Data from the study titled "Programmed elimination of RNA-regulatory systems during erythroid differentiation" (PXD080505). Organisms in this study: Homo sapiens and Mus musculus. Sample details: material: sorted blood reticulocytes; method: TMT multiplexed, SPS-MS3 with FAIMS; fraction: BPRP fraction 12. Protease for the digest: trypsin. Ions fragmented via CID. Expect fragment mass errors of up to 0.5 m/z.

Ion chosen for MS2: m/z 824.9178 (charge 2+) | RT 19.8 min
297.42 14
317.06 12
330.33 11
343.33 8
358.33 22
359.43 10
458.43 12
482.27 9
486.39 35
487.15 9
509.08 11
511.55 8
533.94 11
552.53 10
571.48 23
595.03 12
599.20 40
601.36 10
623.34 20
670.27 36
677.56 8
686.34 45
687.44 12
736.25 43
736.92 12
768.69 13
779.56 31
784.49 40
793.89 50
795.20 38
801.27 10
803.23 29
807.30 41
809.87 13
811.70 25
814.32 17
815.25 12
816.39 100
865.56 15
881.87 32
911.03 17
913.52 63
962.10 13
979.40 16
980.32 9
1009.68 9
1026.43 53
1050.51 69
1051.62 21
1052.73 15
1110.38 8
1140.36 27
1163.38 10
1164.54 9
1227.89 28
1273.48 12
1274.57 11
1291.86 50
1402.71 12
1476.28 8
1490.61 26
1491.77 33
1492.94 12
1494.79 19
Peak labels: 317.06: y2-H2O, 330.33: a1, 358.33: b1, 458.43: a2, 486.39: b2, 509.08: y4, 571.48: a3, 599.20: b3, 623.34: y5, 670.27: b4, 736.25: y6, 784.49: b5, 816.39: parent-H2O^2+, 865.56: y7, 913.52: b6, 979.40: y8, 980.32: y8 13C, 1009.68: b7-NH3, 1026.43: b7, 1050.51: y9, 1051.62: y9 13C, 1163.38: y10, 1164.54: y10 13C, 1291.86: y11
Sequence: (+229.16)-QQIANELNSSC(+57.02)R
Chance of being right: 0.99
Formula: C63[13C]4H114N21[15N]O24S
Calculated monoisotopic mass: 1647.8202 Da
Backbone bonds with an ion: 8 of 11
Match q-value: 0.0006
Protein: WASH complex subunit 5 (Washc5, Q8C2E7)
Location: 959-970
Protein's organism: Mus musculus
Measured neutral mass: 1647.821 Da
Stretches of unproven order: S9-R12